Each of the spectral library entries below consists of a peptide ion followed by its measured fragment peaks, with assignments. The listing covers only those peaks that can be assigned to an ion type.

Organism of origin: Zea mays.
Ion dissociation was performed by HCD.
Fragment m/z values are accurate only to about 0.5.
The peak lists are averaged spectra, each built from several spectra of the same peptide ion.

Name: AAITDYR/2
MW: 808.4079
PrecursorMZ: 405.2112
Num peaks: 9
115.2 19 a_2
320.1 1 y_2-H2O
338.1 100 y_2
453.1 8 y_3
554.2 30 y_4
555.2 9 y_4 M+1
667.3 16 y_5
668.3 6 y_5 M+1
738.3 4 y_6
Estimated probability: 99%

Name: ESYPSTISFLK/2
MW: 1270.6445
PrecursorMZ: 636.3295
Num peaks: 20
136.0 100 imm Y
147.2 12 y_1
189.2 5 a_2
199.1 13 b_2-H2O
217.1 7 b_2
260.3 6 y_2
362.2 6 b_3-H2O
407.4 5 y_3
446.9 35 y_8++
494.4 17 y_4
495.4 4 y_4 M+1
528.4 5 y_9++
607.5 9 y_5
708.5 13 y_6
795.5 30 y_7
796.5 9 y_7 M+1
874.6 5 y_8-H2O
892.6 72 y_8
893.6 24 y_8 M+1
1055.6 5 y_9
Estimated probability: 99%

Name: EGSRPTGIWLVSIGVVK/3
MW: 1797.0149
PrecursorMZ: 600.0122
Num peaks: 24
130.1 20 y_1-NH3
147.1 14 y_1
159.1 87 imm W
187.1 18 b_2
246.1 23 y_2 or a_3
402.3 24 y_4
484.0 15 b_9-H2O++
515.5 19 y_5
549.3 14 b_10++
602.5 80 y_6
603.5 14 y_6 M+1
667.4 17 b_7-H2O
701.5 100 y_7
702.5 27 y_7 M+1
780.5 35 b_8-H2O
781.5 16 b_8-H2O M+1
798.5 89 b_8
799.5 20 b_8 M+1
814.6 47 y_8
966.6 19 b_9-H2O
984.5 68 b_9
985.5 20 b_9 M+1
1000.7 19 y_9
1097.7 18 b_10
Estimated probability: 99%